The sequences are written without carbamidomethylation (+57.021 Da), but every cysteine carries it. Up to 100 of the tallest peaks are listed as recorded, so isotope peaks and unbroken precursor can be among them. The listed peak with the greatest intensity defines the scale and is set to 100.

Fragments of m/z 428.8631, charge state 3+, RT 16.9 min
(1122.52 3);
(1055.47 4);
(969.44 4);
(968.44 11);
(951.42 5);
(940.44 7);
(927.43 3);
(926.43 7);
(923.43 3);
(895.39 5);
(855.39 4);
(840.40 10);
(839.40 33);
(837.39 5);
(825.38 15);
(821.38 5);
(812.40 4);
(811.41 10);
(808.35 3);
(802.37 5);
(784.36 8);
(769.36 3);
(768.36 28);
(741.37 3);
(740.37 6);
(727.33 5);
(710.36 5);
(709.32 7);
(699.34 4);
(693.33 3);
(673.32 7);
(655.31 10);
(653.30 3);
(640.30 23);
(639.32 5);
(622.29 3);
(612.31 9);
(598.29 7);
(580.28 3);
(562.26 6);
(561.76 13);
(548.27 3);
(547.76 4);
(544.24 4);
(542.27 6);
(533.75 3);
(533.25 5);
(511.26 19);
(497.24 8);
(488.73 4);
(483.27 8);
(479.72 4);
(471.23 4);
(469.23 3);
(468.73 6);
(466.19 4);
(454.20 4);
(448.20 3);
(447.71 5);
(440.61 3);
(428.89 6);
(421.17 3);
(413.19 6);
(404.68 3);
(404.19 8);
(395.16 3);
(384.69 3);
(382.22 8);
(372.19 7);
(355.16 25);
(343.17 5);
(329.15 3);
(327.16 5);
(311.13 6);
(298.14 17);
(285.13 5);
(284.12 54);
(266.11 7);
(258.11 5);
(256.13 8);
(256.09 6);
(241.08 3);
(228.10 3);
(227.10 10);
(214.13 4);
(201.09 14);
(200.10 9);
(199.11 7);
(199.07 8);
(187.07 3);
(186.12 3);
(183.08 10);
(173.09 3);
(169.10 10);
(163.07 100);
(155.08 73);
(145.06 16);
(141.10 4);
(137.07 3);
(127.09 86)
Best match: GPEAQEGRPAESG, 99%
Mods: none | Molecular formula: C51H81N17O22 | Mass error: -5.2 ppm | Bonds covered: 8 of 12 | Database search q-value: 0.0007 | Source protein: Uncharacterized protein (NVIE_027260, A0A060HVD8) | Organism: Nitrososphaera viennensis
Ion assignments: 163.07 -> y(2) | 673.32 -> y(7) | 802.37 -> y(8) | 155.08 -> b(2) | 284.12 -> b(3) | 355.16 -> b(4) | 825.38 -> b(8) | 413.19 -> b(8)++ | 497.24 -> b(10)++ | 1122.52 -> b(11) | 561.76 -> b(11)++ | 145.06 -> y(2)-H2O | 598.29 -> y(6)-H2O | 655.31 -> y(7)-H2O | 784.36 -> y(8)-H2O | 137.07 -> b(2)-H2O | 266.11 -> b(3)-H2O | 466.19 -> b(5)-NH3 | 808.35 -> b(8)-NH3 | 404.19 -> b(8)-H2O++ | 404.68 -> b(8)-NH3++ | 488.73 -> b(10)-NH3++ | 127.09 -> a(2) | 256.13 -> a(3) | 327.16 -> a(4) | 141.10 -> int. PA-CO | 169.10 -> int. PA | 173.09 -> int. EA-CO | 183.08 -> int. EA-H2O | 187.07 -> int. EG | 199.11 -> int. PE-CO | 200.10 -> int. AQ | 201.09 -> int. EA | 214.13 -> int. GR | 227.10 -> int. PE | 258.11 -> int. QE | 298.14 -> int. PEA | 311.13 -> int. EAQ-H2O | 329.15 -> int. EAQ | 343.17 -> int. EGR | 382.22 -> int. GRPA | 471.23 -> int. QEGR | 285.13 -> b(3) iso1 | 562.26 -> b(11)++ iso1

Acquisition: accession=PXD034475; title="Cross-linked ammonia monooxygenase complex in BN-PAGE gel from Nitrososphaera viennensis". Source organism: Nitrososphaera viennensis EN76. Recorded for this sample: strain: EN76; material: membrane protein complex (ammonia monooxygenase band); treatment: DSSO cross-linking; medium: freshwater medium with ammonium chloride and pyruvate, continuous culture; extract: DDM membrane extract, BN-PAGE band 7. The sample was digested using trypsin. The spectra come from Q Exactive HF, and fragmentation was by HCD.